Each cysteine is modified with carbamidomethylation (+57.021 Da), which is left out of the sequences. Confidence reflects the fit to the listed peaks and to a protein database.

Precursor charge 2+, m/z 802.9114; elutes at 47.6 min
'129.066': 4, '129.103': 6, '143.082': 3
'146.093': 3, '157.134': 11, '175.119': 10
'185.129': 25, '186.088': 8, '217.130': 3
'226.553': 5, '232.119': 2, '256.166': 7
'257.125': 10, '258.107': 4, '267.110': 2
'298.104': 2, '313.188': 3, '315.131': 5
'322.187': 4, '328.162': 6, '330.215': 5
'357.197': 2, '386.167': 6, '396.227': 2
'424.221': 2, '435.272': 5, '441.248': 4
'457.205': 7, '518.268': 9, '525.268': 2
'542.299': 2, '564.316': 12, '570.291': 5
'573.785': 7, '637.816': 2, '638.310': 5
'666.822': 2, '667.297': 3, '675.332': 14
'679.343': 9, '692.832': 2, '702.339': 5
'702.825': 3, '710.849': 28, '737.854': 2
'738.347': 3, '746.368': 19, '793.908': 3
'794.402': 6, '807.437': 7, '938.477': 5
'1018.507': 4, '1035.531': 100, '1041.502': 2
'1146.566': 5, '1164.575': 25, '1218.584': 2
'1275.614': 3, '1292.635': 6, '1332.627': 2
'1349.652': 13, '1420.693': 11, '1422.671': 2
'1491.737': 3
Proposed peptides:
* IAAGQEPMKDEIFR, high
Elemental formula: C70H113N19O22S | Precursor mass error: +3.4 ppm | Backbone bonds with an ion: 13 of 13 | From protein: Serine-pyruvate aminotransferase/archaeal aspartate aminotransferase (Ferpe_0342, H9UAE0) | Residues: 318-331 | Species: Fervidobacterium pennivorans
Peak identities: 175.119 = y1+, 322.187 = y2+, 435.272 = y3+, 564.316 = y4+, 679.343 = y5+, 807.437 = y6+, 938.477 = y7+, 1035.531 = y8+, 518.268 = y8++, 1164.575 = y9+, 1292.635 = y10+, 1349.652 = y11+, 675.332 = y11++, 1420.693 = y12+, 710.849 = y12++, 1491.737 = y13+, 746.368 = y13++, 185.129 = b2+, 256.166 = b3+, 313.188 = b4+, 441.248 = b5+, 570.291 = b6+, 1041.502 = b10+, 1018.507 = y8-NH3+, 1146.566 = y9-H2O+, 573.785 = y9-H2O++, 1275.614 = y10-NH3+, 637.816 = y10-H2O++, 638.310 = y10-NH3++, 1332.627 = y11-NH3+, 666.822 = y11-NH3++, 702.339 = y12-NH3++, 737.854 = y13-NH3++, 424.221 = b5-NH3+, 157.134 = a2+, 542.299 = a6+, 793.908 = parent-H2O++, 794.402 = parent-NH3++, 129.066 = internal-AG, 143.082 = internal-AA, 186.088 = internal-GQ, 257.125 = internal-AGQ, 258.107 = internal-QE, 315.131 = internal-GQE, 328.162 = internal-AAGQ, 357.197 = internal-PMK, 386.167 = internal-AGQE

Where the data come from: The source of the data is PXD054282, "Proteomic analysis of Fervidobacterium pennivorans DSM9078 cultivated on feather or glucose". This sample is of Fervidobacterium pennivorans DSM 9078 origin. Conditions of this sample: strain: DSM 9078; genome: CP003260. enzyme=trypsin. Analysis was carried out on Orbitrap Exploris 480.